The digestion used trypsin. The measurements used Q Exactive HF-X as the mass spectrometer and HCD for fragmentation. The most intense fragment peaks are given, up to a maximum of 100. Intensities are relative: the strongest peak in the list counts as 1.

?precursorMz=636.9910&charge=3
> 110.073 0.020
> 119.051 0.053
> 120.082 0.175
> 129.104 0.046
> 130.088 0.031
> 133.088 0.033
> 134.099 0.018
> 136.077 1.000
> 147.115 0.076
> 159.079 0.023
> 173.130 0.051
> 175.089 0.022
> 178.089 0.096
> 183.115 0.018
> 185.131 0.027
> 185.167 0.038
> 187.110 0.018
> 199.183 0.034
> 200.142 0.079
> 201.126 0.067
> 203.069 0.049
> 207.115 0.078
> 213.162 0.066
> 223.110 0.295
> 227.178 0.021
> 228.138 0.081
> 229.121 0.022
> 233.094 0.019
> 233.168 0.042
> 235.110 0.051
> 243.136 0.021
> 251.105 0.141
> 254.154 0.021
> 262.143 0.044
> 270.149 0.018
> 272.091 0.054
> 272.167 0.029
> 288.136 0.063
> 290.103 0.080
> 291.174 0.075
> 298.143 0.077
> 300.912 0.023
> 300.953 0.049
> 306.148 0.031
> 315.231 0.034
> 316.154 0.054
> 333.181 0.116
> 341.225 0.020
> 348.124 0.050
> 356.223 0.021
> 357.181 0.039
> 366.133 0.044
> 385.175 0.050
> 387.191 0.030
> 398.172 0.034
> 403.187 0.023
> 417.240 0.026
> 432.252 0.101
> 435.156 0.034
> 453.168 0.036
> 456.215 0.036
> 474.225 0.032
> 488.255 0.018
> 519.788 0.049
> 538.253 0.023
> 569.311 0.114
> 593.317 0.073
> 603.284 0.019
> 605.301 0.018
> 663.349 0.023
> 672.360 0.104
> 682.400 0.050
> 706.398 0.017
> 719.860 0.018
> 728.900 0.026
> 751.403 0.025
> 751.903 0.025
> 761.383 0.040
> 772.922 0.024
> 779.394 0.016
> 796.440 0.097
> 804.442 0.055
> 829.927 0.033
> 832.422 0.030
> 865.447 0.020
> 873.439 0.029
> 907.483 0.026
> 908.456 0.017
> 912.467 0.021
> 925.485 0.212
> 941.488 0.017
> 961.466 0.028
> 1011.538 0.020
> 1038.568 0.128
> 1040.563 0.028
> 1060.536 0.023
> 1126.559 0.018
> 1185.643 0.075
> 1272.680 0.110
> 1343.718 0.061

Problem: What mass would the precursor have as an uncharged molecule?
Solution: In daltons, 1907.951, from (m/z − 1.00728) × 3.

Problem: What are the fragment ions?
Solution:
147.115 y1
262.143 y2
333.181 y3
432.252 y4
569.311 y5
682.400 y6
796.440 y7
925.485 y8
1038.568 y9
519.788 y9++
1185.643 y10
593.317 y10++
1272.680 y11
1343.718 y12
672.360 y12++
728.900 y13++
829.927 y15++
873.439 y16++
251.105 b2
366.133 b3
453.168 b4
129.104 y1-H2O
130.088 y1-NH3
316.154 y3-NH3
907.483 y8-H2O
908.456 y8-NH3
663.349 y12-H2O++
233.094 b2-H2O
348.124 b3-H2O
435.156 b4-H2O
223.110 a2
159.079 int(AS)
173.130 int(SL-CO)
183.115 int(SL-H2O)
185.131 int(LA)
200.142 int(NL-CO)
201.126 int(SL)
203.069 int(SD)
207.115 int(SF-CO)
228.138 int(NL)
235.110 int(SF)
243.136 int(IE)
272.091 int(SDS-H2O)
288.136 int(ASF-H2O)
290.103 int(SDS)
306.148 int(ASF)
357.181 int(IEN)
387.191 int(DSLA)
403.187 int(SDSL)
110.073 Imm-H
120.082 Imm-F
136.077 Imm-Y

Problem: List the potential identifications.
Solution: YSDSLASFIENLHVADK
How sure: 99%
Competing matches: -

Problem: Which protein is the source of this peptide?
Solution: D-alanine--D-alanyl carrier protein ligase (dltA, A0ABP2B4D5, Leuconostoc gasicomitatum), residues 38 to 54.